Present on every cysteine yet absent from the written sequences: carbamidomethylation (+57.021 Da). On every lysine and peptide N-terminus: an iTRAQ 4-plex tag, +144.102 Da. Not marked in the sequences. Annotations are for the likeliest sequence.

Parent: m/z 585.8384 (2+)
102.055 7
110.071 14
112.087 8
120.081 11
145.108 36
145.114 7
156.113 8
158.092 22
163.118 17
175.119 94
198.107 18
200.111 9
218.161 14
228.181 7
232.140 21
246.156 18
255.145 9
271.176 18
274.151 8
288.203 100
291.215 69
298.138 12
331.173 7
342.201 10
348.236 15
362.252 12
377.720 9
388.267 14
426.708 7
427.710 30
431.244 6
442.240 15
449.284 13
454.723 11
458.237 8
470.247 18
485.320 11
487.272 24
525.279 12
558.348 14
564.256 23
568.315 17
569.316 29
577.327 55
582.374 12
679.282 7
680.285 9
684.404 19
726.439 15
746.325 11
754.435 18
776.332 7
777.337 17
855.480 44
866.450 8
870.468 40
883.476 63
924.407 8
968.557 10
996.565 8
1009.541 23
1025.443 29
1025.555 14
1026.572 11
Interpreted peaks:
- y2, 288.20
- y1, 175.12
- b7, 883.48
- precursor-NH3^2, 577.33
- a7, 855.48
- y8, 870.47
- intact tag, 145.11
- b4-NH3, 569.32
- b3, 487.27
- y1-NH3, 158.09
- y6, 684.40
- b3-NH3, 470.25
- b6, 754.44
- y2-NH3, 271.18
- y5-NH3, 568.32
- a6, 726.44
- b7^2, 442.24
- int. PAE, 298.14
- b5^2, 342.20
- b6^2, 377.72
- b7-NH3, 866.45
- Imm-R-NH3, 112.09
- b8, 996.57
- Imm-E, 102.06
Candidates:
1. RGEVPAELR (98%)
Modifications: only the fixed ones
Elemental formula: C47[13C]3H87N16[15N]O15
Calculated monoisotopic mass: 1169.6639 Da
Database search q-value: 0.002
Observed mass: 1169.662 Da
Residues whose order the peaks leave open: G2-E3, V4-P5

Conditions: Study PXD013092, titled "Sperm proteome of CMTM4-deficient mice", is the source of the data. The sample was taken from Mus musculus. Sample conditions: material: sperm; itraq mix: Cmtm4 knockout and wild type. Digestion enzyme: trypsin. Instrument | Q Exactive.